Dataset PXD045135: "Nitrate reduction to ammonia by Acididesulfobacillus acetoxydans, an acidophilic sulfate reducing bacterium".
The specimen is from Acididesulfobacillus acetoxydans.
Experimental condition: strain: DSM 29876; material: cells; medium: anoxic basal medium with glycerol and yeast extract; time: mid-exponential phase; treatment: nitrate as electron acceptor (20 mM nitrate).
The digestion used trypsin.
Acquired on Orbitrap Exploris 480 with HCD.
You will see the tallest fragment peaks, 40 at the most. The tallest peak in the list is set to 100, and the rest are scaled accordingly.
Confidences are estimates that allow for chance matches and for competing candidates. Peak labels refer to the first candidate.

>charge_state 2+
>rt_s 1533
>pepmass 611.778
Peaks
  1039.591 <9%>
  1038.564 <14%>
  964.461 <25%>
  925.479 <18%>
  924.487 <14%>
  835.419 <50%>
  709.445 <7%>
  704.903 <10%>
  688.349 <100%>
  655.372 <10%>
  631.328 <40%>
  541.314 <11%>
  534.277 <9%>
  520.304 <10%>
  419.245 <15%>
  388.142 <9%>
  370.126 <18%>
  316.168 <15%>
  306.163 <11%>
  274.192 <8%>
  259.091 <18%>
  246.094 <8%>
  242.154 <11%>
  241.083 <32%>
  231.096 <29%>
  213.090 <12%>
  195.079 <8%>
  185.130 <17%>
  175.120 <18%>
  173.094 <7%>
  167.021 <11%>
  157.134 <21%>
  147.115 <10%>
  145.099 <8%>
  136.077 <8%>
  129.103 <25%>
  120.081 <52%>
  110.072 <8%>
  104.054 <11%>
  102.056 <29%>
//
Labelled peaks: a(1) 102.056, imm. M 104.054, imm. F 120.081, y(1) 175.120, internal-PD 213.090, a(2) 231.096, b(2)-H2O 241.083, b(2) 259.091, y(2) 306.163, y(5)^2 316.168, b(3)-H2O 370.126, b(3) 388.142, y(3) 419.245, y(4) 534.277, y(5) 631.328, y(6) 688.349, y(7) 835.419, y(8) 964.461
Ranking: {"EEEFGPDLMR": 0.99}
Chemical formula: C52H79N13O19S | Matched intensity: 66% | Bond coverage: 8 of 9 | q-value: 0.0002 | Order taken from the database: none